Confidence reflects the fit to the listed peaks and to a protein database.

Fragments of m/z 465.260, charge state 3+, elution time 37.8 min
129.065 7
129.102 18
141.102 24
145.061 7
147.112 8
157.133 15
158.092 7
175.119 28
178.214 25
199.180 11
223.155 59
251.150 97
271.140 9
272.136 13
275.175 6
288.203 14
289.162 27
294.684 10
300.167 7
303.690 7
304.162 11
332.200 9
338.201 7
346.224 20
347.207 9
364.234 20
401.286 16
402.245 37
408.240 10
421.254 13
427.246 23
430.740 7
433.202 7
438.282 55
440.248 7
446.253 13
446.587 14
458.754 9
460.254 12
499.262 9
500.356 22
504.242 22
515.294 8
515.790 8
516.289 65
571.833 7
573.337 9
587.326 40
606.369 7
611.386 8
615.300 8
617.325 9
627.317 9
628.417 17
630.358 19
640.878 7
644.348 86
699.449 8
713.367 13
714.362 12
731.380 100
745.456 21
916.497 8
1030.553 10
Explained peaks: y1 +R 175.119, y2 +N 289.162, y3 +I 402.245, y4 +N 516.289, y5 +A 587.326, y6 +G 644.348, y7 +S 731.380, b2 +HL 251.150, b3 +I 364.234, b4 +G 421.254, b5^2 +K[GG] 332.200, y1-NH3 158.092, y2-NH3 272.136, y4-NH3 499.262, y6-NH3 627.317, y7-H2O 713.367, b3-H2O 346.224, b8-H2O^2 430.740, a2 223.155, int GA 129.065, int SG 145.061, int GK[GG] 300.167
Call: HLIGK[GG]SGANINR (99%)
Modified residues: a diglycine remnant of ubiquitin on K5
Formula: C58H100N22O18
Calculated monoisotopic mass: 1392.7586 Da
Explained intensity: 55%
Protein match: Vigilin (HDLBP, Q00341)
Residues: 449-460
Observed mass: 1392.758 Da
Residues the ladder does not order: H1-L2

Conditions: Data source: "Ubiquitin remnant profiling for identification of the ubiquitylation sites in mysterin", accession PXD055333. Sample source (organism): Homo sapiens. Experimental condition: strain: HEK293T; material: cells; genotype: mysterin RING finger mutant (H4014N) overexpression; extract: K-ε-GG ubiquitin remnant peptide enrichment. Digested with trypsin. The mass spectrometer used was Orbitrap Fusion Lumos, with HCD as the fragmentation method.